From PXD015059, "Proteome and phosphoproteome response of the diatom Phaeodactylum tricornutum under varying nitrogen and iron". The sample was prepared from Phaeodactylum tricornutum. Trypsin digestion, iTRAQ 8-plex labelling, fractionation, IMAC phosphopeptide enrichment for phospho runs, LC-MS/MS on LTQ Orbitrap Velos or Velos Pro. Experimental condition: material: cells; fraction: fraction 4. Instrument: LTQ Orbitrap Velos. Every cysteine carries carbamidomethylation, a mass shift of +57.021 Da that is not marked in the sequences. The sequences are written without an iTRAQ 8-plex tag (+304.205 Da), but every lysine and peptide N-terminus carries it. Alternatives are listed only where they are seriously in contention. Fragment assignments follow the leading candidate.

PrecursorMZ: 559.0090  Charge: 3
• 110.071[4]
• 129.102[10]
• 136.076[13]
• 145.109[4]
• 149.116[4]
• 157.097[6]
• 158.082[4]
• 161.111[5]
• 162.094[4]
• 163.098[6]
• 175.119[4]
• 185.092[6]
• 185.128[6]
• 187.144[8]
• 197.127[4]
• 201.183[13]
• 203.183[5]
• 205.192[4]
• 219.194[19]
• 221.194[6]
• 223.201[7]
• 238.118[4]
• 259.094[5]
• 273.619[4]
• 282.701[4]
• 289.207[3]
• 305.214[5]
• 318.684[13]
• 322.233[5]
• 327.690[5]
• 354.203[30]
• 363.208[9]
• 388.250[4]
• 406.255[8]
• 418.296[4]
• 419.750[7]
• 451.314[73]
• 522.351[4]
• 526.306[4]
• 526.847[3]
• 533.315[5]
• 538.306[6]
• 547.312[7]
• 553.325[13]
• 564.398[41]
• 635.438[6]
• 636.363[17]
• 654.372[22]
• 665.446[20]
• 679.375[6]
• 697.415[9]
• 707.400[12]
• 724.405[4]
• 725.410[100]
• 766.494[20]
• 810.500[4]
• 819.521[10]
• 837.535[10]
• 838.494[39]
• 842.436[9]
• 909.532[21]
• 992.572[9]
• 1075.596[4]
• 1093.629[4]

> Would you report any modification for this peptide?
No, nothing to report.

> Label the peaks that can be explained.
  451.314 y1 +K
  564.398 y2 +I
  282.701 y2²⁺
  665.446 y3 +T
  766.494 y4 +T
  837.535 y5 +A
  406.255 b1 +T
  553.325 b2 +F
  654.372 b3 +T
  725.410 b4 +A
  838.494 b5 +L
  909.532 b6 +A
  819.521 y5-H2O
  636.363 b3-H2O
  707.400 b4-H2O
  992.572 b7-H2O
  697.415 a4
  810.500 a5
  185.128 internal-AL
  305.214 whole tag

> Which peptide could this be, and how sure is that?
1. TFTALATTIK | 99%

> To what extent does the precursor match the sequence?
Calculated m/z 559.0132 implies an error of -7.5 ppm.

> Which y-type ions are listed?
y1, y2, y3, y4 and y5.

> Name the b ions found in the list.
b1, b2, b3, b4, b5 and b6.